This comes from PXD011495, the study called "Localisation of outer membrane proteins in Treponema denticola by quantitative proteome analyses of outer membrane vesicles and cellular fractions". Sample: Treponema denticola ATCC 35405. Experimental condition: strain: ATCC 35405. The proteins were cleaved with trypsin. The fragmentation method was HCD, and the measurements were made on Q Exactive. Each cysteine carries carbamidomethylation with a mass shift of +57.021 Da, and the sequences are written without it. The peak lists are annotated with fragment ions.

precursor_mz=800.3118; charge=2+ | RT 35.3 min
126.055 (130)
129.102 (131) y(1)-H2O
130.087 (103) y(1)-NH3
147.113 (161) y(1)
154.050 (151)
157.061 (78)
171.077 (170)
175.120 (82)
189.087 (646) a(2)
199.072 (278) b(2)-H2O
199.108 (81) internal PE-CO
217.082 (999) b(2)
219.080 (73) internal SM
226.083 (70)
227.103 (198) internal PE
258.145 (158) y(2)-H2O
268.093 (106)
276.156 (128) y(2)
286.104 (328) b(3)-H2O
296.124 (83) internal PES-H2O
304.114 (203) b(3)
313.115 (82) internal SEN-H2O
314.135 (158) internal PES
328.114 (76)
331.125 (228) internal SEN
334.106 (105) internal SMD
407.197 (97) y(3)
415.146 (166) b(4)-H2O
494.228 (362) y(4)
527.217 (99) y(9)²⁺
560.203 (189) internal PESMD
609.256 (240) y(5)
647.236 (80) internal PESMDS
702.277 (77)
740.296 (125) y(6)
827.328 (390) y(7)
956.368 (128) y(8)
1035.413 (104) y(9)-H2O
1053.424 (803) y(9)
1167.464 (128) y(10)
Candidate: SESENPESMDSMEK [99%]
Formula: C61H98N16O30S2; Theoretical neutral mass: 1598.6076 Da; Intensity explained: 88%; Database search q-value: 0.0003; Source protein: Lipoprotein (TDE_2390, Q73JM7); Taxon: Treponema denticola; Observed mass: 1598.609 Da